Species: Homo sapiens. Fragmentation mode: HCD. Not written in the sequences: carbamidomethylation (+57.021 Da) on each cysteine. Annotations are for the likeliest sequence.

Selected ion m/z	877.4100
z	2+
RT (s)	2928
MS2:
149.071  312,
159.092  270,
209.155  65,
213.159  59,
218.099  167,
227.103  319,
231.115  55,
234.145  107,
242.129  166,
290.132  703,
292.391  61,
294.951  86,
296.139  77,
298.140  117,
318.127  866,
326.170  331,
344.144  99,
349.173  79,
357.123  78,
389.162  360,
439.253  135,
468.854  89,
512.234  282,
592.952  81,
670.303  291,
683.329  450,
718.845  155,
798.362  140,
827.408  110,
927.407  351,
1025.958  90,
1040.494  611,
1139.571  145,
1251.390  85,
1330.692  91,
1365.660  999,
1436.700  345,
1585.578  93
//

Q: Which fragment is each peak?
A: 234.145 (y2), 349.173 (y3), 512.234 (y4), 670.303 (y6), 798.362 (y7), 927.407 (y8), 1040.494 (y9), 1139.571 (y10), 1365.660 (y12), 683.329 (y12++), 1436.700 (y13), 718.845 (y13++), 318.127 (b2), 389.162 (b3), 827.408 (b7), 290.132 (a2), 213.159 (int(VI)), 227.103 (int(PE)), 298.140 (int(APE)), 326.170 (int(PEV)), 439.253 (int(PEVI)), 159.092 (Imm-W)

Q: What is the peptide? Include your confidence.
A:
  WMAPEVIQ(+0.98)QSAYDSK (prob. 98%)